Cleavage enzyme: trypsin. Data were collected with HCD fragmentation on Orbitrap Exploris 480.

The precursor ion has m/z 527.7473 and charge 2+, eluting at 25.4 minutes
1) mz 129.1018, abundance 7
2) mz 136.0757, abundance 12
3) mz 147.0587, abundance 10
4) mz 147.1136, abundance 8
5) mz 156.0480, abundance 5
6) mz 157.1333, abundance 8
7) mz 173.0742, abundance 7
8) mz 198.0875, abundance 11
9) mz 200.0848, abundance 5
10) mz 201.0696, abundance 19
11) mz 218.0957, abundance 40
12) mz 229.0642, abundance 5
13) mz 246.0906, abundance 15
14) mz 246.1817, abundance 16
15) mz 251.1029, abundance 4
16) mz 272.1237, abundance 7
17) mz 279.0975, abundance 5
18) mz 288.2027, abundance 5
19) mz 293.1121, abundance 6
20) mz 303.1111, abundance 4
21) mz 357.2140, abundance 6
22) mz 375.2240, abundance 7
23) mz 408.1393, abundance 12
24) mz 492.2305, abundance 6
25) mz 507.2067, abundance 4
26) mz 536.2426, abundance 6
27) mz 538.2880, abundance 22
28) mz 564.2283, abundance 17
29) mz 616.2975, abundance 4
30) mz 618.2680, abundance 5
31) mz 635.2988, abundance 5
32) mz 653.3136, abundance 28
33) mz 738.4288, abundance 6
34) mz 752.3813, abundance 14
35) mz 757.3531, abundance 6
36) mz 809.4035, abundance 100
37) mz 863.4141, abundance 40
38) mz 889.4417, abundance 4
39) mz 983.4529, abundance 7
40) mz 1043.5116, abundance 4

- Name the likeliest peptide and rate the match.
  AC(pam)GVDYEVK
Posterior probability: 90%

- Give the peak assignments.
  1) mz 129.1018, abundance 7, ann y1-18
2) mz 136.0757, abundance 12, ann imm Y
3) mz 147.0587, abundance 10, ann ?
4) mz 147.1136, abundance 8, ann y1
5) mz 156.0480, abundance 5, ann ?
6) mz 157.1333, abundance 8, ann ?
7) mz 173.0742, abundance 7, ann ?
8) mz 198.0875, abundance 11, ann ?
9) mz 200.0848, abundance 5, ann ?
10) mz 201.0696, abundance 19, ann ?
11) mz 218.0957, abundance 40, ann a2
12) mz 229.0642, abundance 5, ann ?
13) mz 246.0906, abundance 15, ann b2
14) mz 246.1817, abundance 16, ann y2
15) mz 251.1029, abundance 4, ann internal-DY-28
16) mz 272.1237, abundance 7, ann internal-GVD
17) mz 279.0975, abundance 5, ann internal-DY
18) mz 288.2027, abundance 5, ann ?
19) mz 293.1121, abundance 6, ann internal-YE
20) mz 303.1111, abundance 4, ann b3
21) mz 357.2140, abundance 6, ann y3-18
22) mz 375.2240, abundance 7, ann y3
23) mz 408.1393, abundance 12, ann internal-DYE
24) mz 492.2305, abundance 6, ann y8^2
25) mz 507.2067, abundance 4, ann internal-VDYE
26) mz 536.2426, abundance 6, ann ?
27) mz 538.2880, abundance 22, ann y4
28) mz 564.2283, abundance 17, ann ?
29) mz 616.2975, abundance 4, ann ?
30) mz 618.2680, abundance 5, ann ?
31) mz 635.2988, abundance 5, ann y5-18
32) mz 653.3136, abundance 28, ann y5
33) mz 738.4288, abundance 6, ann ?
34) mz 752.3813, abundance 14, ann y6
35) mz 757.3531, abundance 6, ann ?
36) mz 809.4035, abundance 100, ann y7
37) mz 863.4141, abundance 40, ann ?
38) mz 889.4417, abundance 4, ann ?
39) mz 983.4529, abundance 7, ann y8
40) mz 1043.5116, abundance 4, ann ?